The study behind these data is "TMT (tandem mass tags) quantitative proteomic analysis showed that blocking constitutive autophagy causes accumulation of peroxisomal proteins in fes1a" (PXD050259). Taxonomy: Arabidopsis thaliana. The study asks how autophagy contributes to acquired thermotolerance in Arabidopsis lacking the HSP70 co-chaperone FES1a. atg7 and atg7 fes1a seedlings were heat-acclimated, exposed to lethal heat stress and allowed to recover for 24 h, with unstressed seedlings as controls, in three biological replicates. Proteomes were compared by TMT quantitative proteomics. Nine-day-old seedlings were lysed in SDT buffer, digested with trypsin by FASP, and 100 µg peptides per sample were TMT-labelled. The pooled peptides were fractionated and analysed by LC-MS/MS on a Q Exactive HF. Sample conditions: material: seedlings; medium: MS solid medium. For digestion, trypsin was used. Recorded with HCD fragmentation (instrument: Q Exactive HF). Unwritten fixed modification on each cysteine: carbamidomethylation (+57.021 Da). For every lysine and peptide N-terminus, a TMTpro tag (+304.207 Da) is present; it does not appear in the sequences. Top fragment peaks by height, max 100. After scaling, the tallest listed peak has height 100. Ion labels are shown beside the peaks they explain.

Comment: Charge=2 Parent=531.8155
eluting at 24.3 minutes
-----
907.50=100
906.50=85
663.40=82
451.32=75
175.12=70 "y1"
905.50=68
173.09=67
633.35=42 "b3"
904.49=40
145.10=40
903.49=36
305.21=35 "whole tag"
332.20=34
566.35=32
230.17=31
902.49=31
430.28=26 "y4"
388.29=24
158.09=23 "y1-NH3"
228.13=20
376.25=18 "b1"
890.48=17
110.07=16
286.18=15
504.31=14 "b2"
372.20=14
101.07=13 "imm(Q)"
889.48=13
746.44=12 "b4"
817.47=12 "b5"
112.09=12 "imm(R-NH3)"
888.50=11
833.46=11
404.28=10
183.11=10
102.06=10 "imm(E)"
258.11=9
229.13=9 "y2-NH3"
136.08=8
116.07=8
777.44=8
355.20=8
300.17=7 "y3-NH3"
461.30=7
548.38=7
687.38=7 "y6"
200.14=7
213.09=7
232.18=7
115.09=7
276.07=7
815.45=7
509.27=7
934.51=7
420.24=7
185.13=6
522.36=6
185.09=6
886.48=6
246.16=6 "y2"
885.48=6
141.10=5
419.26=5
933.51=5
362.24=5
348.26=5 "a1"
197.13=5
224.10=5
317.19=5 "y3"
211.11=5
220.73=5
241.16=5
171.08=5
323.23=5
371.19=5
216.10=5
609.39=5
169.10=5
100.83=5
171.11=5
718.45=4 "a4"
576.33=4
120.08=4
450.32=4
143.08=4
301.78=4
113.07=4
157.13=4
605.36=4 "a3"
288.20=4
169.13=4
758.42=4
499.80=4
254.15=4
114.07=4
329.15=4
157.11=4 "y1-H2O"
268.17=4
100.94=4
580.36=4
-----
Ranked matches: {"AQEIAAR": "confident, 99%"}
Elemental formula: C39[13C]7H80N12[15N]2O14
Error: +1.0 ppm
Observed mass: 1061.616 Da